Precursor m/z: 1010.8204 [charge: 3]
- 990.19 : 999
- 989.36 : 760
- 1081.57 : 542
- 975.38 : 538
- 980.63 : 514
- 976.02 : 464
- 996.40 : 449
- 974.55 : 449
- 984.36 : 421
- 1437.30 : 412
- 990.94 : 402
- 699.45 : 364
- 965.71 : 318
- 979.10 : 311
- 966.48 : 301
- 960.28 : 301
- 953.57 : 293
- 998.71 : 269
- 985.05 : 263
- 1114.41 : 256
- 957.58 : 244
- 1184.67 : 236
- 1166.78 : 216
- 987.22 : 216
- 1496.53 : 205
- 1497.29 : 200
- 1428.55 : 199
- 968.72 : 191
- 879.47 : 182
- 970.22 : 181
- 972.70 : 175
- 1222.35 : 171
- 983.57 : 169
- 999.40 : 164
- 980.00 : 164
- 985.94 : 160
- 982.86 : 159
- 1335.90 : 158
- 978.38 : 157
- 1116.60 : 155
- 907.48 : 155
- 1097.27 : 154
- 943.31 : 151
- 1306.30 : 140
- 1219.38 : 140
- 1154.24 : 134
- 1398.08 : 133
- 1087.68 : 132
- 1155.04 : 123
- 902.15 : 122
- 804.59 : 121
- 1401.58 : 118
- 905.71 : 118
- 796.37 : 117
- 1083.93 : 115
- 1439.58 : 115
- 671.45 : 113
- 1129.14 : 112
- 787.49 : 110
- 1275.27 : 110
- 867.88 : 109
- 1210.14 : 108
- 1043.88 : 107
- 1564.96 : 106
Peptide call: (tmt)-LQVEPAVDTSGVQC(cam)YGPGIEGQGVFR, carrying a calcium ion in place of two protons (+37.947 Da) at an undetermined site (confidence 0.40); or other (confidence 0.60)
Matched peaks: 1081.57 b8+ | 975.38 y18++ | 699.45 b4+ | 1184.67 b20++ | 1166.78 y22++ | 1428.55 b25++ | 943.31 y8+ | 796.37 b5+

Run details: In terms of species, the sample is from Homo sapiens. The sample: fraction: 2. The protease used was trypsin. The measurements used Orbitrap Fusion Lumos as the mass spectrometer and CID for fragmentation. Fragment tolerance: 0.5 m/z.